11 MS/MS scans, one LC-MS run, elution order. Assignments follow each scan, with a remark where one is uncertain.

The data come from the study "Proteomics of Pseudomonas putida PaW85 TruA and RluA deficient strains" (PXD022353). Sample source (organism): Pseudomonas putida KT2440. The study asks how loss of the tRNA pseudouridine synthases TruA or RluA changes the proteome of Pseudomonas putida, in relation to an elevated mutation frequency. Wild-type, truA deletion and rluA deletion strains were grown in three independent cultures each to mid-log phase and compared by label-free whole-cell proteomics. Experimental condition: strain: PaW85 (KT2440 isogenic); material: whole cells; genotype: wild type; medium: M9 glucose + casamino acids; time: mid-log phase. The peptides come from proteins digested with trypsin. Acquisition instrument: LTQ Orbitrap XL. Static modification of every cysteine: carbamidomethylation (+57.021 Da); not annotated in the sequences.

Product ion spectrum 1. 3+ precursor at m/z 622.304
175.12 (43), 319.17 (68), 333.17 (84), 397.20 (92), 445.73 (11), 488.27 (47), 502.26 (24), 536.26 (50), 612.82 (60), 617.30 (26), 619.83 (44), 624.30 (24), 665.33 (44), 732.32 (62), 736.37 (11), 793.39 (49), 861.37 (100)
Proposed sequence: LREEHAGPLEDQEANR picked at isotope +1
ID confidence: 99%
What each peak is: y1 (175.12), b5^2 (333.17), b7^2 (397.20), b8^2 (445.73), b9^2 (502.26), y9^2 (536.26), y5 (617.30), b11^2 (624.30), b5 (665.33), y6 (732.32), b6 (736.37), b7 (793.39), y7 (861.37)

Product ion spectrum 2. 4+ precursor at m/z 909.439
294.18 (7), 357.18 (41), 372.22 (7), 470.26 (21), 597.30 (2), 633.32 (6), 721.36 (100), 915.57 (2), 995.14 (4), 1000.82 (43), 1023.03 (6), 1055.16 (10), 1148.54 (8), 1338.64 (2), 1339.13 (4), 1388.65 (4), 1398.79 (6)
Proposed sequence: DLQIYPQVSCDGQN[+0.9840]HFTCAPGDTITVSKKPQK picked at isotope +1
ID confidence: 60%
Could also be: DLQIYPQVSCDGQ[+0.9840]NHFTCAPGDTITVSKKPQK picked at isotope +1 (confidence 15%); DLQIYPQVSCDGQNHFTCAPGDTITVSKKPQK picked at isotope +2 (confidence 10%)
The extra dalton could be deamidation or an isotope peak.
What each peak is, taking the likeliest candidate: b3 (357.18), y3 (372.22), b4 (470.26), b5 (633.32), y8 (915.57), y24^2 (1339.13), y25^2 (1388.65), y13 (1398.79)

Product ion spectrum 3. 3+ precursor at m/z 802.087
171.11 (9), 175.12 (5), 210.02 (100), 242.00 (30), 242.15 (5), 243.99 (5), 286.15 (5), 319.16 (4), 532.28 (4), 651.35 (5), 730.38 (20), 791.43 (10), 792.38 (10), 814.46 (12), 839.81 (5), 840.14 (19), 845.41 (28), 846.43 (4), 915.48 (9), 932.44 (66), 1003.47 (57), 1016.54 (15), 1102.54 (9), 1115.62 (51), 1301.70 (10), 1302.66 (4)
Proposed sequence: AVALEPAHQVVWVASN[+0.9840]GAEAVQR picked at isotope +1
ID confidence: 90%
What each peak is: b2 (171.11), y1 (175.12), b3 (242.15), y2-NH3 (286.15), b12^2 (651.35), y7 (730.38), y8 (845.41), y9 (932.44), y10 (1003.47), b10 (1016.54), y11 (1102.54), b11 (1115.62), b12 (1301.70)

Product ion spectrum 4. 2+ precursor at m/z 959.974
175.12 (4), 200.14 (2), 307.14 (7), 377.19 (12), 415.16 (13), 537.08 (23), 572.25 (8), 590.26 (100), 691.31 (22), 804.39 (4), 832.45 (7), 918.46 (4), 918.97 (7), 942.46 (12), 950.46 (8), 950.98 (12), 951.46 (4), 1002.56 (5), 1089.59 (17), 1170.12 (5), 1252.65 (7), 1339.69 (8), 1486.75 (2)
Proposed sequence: QVGM[+15.9949]FSYSGLTVEQVTR picked at isotope +1
ID confidence: 90%
What each peak is: y1 (175.12), a2 (200.14), b4-NH3 (415.16), y7 (832.45), precursor-H2O^2 (950.46), y9 (1002.56), y10 (1089.59), y11 (1252.65), y12 (1339.69), y13 (1486.75)

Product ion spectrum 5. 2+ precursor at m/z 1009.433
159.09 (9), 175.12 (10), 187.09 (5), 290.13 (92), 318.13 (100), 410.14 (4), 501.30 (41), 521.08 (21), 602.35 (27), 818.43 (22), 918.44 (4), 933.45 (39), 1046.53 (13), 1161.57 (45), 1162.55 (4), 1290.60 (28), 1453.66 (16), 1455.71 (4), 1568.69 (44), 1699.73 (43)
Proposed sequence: MWMDYEDIDTDTPSGIK picked at isotope +1
ID confidence: 99%
What each peak is: imm W (159.09), a2 (290.13), b2 (318.13), y5 (501.30), y6 (602.35), y8 (818.43), y9 (933.45), y10 (1046.53), y11 (1161.57), y12 (1290.60), y13 (1453.66), y14 (1568.69), y15 (1699.73)

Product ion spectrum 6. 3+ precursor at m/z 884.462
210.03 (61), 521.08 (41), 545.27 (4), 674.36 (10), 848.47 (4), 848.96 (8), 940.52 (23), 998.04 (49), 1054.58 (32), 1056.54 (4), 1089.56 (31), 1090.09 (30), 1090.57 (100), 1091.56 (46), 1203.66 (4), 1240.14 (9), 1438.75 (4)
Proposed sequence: ATN[+0.9840]GQALDLAAVEREQPLVPSFAPR
ID confidence: 55%
What each peak is: y6 (674.36), y15^2 (848.47), y17^2 (940.52), y18^2 (998.04), y19^2 (1054.58), y20^2 (1090.09), y23^2 (1240.14)

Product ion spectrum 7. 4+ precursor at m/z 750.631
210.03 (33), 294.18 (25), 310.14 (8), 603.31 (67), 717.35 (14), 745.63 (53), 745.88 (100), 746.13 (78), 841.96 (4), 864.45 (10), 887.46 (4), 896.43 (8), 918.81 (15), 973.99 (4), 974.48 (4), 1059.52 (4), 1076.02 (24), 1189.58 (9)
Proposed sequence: QDALSRPLPVEGRPCWTFGLNPPDFK picked at isotope +2
ID confidence: 60%
What each peak is: y2 (294.18), internal-PPD (310.14), y5 (603.31), y6 (717.35), precursor-H2O^4 (745.63), precursor-NH3^4 (745.88), precursor-NH3^4 M+1 (746.13), b8-NH3 (864.45), y8 (887.46), y15^2 (896.43), y24^3 (918.81), b19-NH3^2 (1076.02), b21-NH3^2 (1189.58)

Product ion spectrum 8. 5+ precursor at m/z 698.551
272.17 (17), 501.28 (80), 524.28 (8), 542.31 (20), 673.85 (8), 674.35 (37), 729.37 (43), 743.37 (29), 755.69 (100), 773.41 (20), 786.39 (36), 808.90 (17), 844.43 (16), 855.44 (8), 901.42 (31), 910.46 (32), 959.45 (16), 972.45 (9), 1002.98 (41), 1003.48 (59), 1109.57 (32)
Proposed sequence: VKTQAFYEAALPYGEMAAQALADHHVANGGISR picked at isotope +2
ID confidence: 90%
What each peak is: y10^2 (524.28), y13^2 (673.85), y7 (674.35), y22^3 (755.69), y8 (773.41), y16^2 (808.90), y17^2 (844.43), y18-NH3^2 (901.42), y20^2 (1002.98), y20^2 M+1 (1003.48), b10 (1109.57)

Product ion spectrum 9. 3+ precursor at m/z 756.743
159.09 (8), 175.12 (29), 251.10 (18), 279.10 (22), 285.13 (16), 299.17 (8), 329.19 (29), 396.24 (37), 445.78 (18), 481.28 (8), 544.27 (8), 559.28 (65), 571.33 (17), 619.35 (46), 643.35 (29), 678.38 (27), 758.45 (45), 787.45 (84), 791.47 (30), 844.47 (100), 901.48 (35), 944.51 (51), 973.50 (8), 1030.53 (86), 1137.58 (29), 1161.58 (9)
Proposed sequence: PTPPVSVLVAQM[+15.9949]GEGPAPLYAR picked at isotope +2
ID confidence: 90%
What each peak is: y1 (175.12), internal-VAQ (299.17), y5 (619.35), b7 (678.38), y7 (787.45), b8 (791.47), y8 (844.47), y9 (973.50), y10 (1030.53)

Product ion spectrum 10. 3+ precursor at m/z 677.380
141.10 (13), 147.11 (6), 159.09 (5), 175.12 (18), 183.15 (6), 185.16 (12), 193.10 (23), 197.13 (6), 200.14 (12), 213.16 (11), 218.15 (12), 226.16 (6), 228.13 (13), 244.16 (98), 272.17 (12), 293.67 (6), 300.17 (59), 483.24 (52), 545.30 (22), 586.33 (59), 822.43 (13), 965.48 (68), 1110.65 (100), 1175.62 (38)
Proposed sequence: LWIVAGTLPLPPFGHPDAK picked at isotope +1
ID confidence: 90%
What each peak is: y1 (147.11), imm W (159.09), y2-H2O (200.14), y2 (218.15), internal-VAG (228.13), a2 (272.17), b2 (300.17), y9^2 (483.24), y9 (965.48), y11 (1175.62)

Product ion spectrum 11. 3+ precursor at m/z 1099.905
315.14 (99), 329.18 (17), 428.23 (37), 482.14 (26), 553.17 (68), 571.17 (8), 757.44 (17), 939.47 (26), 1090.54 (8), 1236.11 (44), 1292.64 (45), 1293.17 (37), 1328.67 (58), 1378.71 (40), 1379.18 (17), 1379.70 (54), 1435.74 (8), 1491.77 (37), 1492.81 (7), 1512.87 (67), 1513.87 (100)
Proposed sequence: WQLLTALYLQTSLEDVQQQVHQQAAASAR picked at isotope +1
ID confidence: 60%
What each peak is: b2 (315.14), b3 (428.23), y9 (939.47), y22^2 (1236.11), y23^2 (1292.64), y27^2 (1491.77)